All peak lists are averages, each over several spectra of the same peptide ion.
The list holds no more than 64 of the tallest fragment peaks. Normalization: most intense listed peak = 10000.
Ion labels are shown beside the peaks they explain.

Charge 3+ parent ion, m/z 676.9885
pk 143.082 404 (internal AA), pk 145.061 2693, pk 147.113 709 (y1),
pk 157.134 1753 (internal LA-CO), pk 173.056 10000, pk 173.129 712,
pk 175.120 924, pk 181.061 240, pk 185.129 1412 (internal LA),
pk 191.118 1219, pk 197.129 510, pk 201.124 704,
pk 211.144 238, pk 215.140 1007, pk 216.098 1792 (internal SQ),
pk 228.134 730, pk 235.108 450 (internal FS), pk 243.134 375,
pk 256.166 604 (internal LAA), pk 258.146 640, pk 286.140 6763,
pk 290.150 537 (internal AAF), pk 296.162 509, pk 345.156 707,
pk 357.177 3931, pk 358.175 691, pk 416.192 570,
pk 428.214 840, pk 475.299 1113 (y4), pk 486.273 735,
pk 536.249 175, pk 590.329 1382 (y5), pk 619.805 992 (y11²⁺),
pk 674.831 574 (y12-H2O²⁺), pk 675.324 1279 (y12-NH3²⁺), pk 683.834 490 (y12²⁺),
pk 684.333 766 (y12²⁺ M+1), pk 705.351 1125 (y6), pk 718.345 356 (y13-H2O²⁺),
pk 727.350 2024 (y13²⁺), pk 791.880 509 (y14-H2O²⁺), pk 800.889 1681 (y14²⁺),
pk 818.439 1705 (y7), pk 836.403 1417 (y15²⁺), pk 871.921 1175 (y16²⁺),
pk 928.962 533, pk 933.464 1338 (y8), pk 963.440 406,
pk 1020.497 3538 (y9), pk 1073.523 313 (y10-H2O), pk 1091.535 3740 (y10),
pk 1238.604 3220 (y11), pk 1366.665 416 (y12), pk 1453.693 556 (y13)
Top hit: E[Carboxy]LAAFSQFASDLDDATRK
Confidence: secure
PTMs: carboxylation on E1; Calculated mass: 2027.9436 Da; Backbone bonds with an ion: 14 of 17; Protein: ATP synthase subunit alpha (atpA, P0ABB0); Residues: 402-419; Taxon: Escherichia coli; Order not fixed by the main ion series: E1-L2, A15-R17

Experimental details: This one is from Escherichia coli. Fragmented by HCD.